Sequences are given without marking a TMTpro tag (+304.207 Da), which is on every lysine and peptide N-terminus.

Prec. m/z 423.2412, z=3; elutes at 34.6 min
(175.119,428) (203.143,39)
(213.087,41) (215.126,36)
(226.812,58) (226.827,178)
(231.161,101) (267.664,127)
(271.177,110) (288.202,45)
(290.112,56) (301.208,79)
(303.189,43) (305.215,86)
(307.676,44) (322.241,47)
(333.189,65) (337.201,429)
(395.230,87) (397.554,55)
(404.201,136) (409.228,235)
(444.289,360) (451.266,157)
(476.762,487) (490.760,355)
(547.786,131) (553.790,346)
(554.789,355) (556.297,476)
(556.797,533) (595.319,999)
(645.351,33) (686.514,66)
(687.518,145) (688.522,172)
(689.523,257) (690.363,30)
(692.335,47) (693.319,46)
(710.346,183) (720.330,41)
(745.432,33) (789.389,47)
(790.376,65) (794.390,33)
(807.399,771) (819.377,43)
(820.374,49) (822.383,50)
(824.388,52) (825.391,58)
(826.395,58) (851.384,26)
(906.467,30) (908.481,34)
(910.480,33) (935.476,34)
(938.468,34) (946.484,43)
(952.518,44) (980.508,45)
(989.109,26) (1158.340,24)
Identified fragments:
  175.119 y(1)+
  288.202 y(2)+
  451.266 y(3)+
  595.319 y(5)+
  710.346 y(6)+
  807.399 y(7)+
  404.201 y(7)++
  231.161 b(1)++
  337.201 b(3)++
  409.228 b(5)++
  980.508 b(6)+
  490.760 b(6)++
  271.177 y(2)-NH3+
  692.335 y(6)-H2O+
  693.319 y(6)-NH3+
  789.389 y(7)-H2O+
  790.376 y(7)-NH3+
  952.518 a(6)+
  213.087 int PD
  305.215 tag ion
First choice: RPDGSYIR (99%)
Mods: only the fixed ones
Chemical formula: C49[13C]7H91N15[15N]2O16
Calculated mass: 1266.7005 Da
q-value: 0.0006
Organism: Bdellovibrio bacteriovorus
Order not fixed by the main ion series: G4-S5

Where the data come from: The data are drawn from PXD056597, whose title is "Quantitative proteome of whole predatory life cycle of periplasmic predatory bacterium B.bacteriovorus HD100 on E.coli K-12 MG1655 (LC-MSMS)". The specimen is from Bdellovibrio bacteriovorus HD100. Recorded for this sample: strain: HD100 and K-12 MG1655; material: cell pellet; genotype: wild type; medium: Ca/HEPES buffer. The digestion used trypsin. Acquired on Orbitrap Fusion Lumos.